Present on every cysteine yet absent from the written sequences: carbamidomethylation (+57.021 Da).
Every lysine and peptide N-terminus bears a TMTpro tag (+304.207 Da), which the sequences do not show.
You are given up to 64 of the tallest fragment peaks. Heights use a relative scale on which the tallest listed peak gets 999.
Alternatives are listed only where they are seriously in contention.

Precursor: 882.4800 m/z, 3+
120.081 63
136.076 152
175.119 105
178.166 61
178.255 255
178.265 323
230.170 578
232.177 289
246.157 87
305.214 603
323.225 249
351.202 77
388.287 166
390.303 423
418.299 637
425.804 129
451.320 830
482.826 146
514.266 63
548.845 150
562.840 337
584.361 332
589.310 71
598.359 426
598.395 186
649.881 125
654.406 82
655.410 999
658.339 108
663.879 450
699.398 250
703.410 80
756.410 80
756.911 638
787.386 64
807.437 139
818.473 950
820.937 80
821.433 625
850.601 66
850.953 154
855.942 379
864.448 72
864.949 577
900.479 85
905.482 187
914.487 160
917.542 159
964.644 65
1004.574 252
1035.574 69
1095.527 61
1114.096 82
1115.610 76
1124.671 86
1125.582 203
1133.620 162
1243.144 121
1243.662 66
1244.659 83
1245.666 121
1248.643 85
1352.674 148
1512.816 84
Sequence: IKNCAMADESVYGFK, probability 0.99
Mods: only the fixed ones | Molecular formula: C99[13C]21H192N22[15N]6O33S2 | Error: +0.3 ppm | Backbone bonds with an ion: 13 of 14 | Measured neutral mass: 2644.418 Da | Residues whose order the peaks leave open: G13-F14
Assignments: y3 at 655.41, y4 at 818.47, y1 at 451.32, b8^2 at 756.91, b1 at 418.30, b9^2 at 821.43, tag ion at 305.21, b10^2 at 864.95, b6^2 at 663.88, b5^2 at 598.36, a1 at 390.30, b10-H2O^2 at 855.94, b4^2 at 562.84, y6 at 1004.57, b7^2 at 699.40, b11-H2O^2 at 905.48, y7 at 1133.62, b11^2 at 914.49, y5 at 917.54, imm Y at 136.08, b3^2 at 482.83, b2^2 at 425.80, b4 at 1124.67, y8 at 1248.64, b8 at 1512.82, y7-H2O at 1115.61, b2 at 850.60, b3 at 964.64, imm F at 120.08

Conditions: The sample material stems from Mus musculus. Conditions of this sample: material: heart. Cleaved with trypsin. Run on Orbitrap Fusion Lumos, fragmented with HCD.